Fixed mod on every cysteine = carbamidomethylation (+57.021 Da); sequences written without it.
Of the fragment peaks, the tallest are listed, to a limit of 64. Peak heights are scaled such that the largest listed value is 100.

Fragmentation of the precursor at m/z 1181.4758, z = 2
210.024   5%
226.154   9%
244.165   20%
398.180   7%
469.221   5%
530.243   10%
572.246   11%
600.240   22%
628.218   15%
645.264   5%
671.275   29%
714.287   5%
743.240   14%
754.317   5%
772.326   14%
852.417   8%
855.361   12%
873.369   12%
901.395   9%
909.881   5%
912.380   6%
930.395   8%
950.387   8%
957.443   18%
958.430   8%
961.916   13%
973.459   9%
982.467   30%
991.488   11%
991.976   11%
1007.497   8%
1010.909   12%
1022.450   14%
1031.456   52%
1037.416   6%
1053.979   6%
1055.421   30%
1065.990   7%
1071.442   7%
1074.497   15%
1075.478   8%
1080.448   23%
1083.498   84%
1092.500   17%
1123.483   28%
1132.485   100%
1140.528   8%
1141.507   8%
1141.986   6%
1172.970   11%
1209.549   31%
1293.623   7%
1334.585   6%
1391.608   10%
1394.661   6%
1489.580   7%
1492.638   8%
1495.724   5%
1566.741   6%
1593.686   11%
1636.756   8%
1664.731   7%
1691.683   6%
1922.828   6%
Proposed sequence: SDPYHATTGPLS[+79.9663]PSKDCGS[+79.9663]PK
Est. probability: 0.99
Alternative assignments: nothing close
Molecular formula: C93H146N26O40P2S
Calculated mass: 2360.9386 Da
Share of listed intensity explained: 64%
Observed mass: 2360.937 Da
Residues whose order the peaks leave open: S1-D2, P3-Y4, P10-L11, P13-K15, C17-S19, P20-K21
Peak assignments:
mz,ion
226.154,y2-H2O
244.165,y2
398.180,int PYH
469.221,int PYHA
530.243,y5-H3PO4
572.246,a5
600.240,b5
628.218,y5
645.264,y6-H3PO4
671.275,b6
743.240,y6
754.317,b7-H2O
772.326,b7
855.361,b8-H2O
873.369,b8
901.395,y17-H3PO4^2
912.380,b9-H2O
930.395,b9
950.387,y17^2
957.443,y9-H3PO4
958.430,y9-H3PO4 13C
1010.909,b19-H3PO4^2
1031.456,y19-H3PO4^2
1037.416,y9-H2O
1055.421,y9
1071.442,y19-H2O^2
1080.448,y19^2
1132.485,precursor-H3PO4^2
1140.528,b11
1172.970,precursor-NH3^2
1209.549,b12-H3PO4
1334.585,y12-H3PO4
1391.608,y13-H3PO4
1489.580,y13
1492.638,y14-H3PO4
1593.686,y15-H3PO4
1636.756,b16-H3PO4
1664.731,y16-H3PO4
1691.683,y15

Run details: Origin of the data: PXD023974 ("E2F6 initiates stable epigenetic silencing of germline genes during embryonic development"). Origin (species): Mus musculus. Conditions of this sample: strain: E14TG2a embryonic stem cells; material: nuclear extract; genotype: control (no tagged E2F6); treatment: anti-HA immunoprecipitation. The data come from Q Exactive Plus.